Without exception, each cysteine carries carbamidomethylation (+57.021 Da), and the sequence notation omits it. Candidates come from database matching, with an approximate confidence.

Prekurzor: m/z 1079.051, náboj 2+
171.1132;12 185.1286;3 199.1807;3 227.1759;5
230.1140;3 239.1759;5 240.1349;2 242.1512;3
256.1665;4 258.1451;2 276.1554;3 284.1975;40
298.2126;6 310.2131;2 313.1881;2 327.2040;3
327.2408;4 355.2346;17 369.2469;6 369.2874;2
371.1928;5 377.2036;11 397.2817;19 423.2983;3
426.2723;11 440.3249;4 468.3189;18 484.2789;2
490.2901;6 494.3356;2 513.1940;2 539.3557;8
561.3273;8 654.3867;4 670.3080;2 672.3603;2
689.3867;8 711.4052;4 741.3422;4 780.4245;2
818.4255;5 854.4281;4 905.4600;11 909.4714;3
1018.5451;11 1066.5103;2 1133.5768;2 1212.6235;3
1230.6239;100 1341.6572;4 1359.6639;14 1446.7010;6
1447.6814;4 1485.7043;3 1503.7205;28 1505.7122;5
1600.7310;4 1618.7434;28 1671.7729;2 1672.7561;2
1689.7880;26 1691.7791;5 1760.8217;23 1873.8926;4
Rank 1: AVILAADGSEPDLSEQALTEK
Assignment confidence: 99%
Formula: C92H153N23O36; Matched intensity: 84%; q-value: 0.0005; Precursor neutral mass: 2156.087 Da; Order not fixed by the main ion series: A1-V2, E20-K21
Ions assigned:
171.11,b2
185.13,internal LA
199.18,internal IL-28
227.18,internal IL
256.17,internal LAA
258.15,y2-18
276.16,y2
284.20,b3
298.21,internal ILA
313.19,internal QAL
369.29,a4
371.19,internal LAAD
377.20,y3
397.28,b4
440.32,a5
468.32,b5
490.29,y4
539.36,b6
561.33,y5
654.39,b7
670.31,internal PDLSEQ
672.36,y6-17
689.39,y6
711.41,b8
780.42,b9-18
818.43,y7
905.46,y8
909.47,b10-18
1018.55,y9
1133.58,y10
1212.62,y11-18
1230.62,y11
1341.66,y12-18
1359.66,y12
1446.70,y13
1485.70,y14-18
1503.72,y14
1600.73,y15-18
1618.74,y15
1671.77,y16-18
1672.76,y16-17
1689.79,y16
1760.82,y17
1873.89,y18

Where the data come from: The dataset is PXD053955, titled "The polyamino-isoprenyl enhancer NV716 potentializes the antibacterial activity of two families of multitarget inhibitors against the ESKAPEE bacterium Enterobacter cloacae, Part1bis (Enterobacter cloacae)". The specimen is from Enterobacter cloacae. Proteolysis was carried out with trypsin. Instrument = Q Exactive Plus. The software merged each recognised isotope cluster into one peak at charge 1.